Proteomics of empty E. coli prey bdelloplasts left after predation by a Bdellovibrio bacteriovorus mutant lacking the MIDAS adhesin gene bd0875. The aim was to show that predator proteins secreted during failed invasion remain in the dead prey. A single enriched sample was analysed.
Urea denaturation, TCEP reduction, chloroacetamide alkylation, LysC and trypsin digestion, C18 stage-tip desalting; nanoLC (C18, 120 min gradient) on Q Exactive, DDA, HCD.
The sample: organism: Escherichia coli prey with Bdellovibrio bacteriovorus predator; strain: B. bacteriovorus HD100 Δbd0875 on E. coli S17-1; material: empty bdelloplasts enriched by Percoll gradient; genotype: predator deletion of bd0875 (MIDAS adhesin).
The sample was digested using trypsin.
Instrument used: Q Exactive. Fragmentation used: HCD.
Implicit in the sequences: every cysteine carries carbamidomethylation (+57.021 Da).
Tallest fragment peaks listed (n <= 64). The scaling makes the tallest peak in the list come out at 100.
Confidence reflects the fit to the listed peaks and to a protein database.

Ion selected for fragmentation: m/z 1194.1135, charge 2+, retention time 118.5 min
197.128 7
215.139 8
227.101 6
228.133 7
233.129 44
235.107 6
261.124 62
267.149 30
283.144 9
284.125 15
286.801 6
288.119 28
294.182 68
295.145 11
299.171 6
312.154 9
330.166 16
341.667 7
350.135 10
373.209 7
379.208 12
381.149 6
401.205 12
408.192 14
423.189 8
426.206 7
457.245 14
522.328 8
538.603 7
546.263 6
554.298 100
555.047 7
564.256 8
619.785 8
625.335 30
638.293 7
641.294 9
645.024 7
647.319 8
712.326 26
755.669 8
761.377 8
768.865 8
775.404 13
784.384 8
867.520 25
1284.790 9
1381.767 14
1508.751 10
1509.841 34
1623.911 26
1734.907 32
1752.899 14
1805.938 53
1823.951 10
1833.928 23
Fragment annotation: nothing assigned
Candidate: none found
Measured neutral mass: 2386.212 Da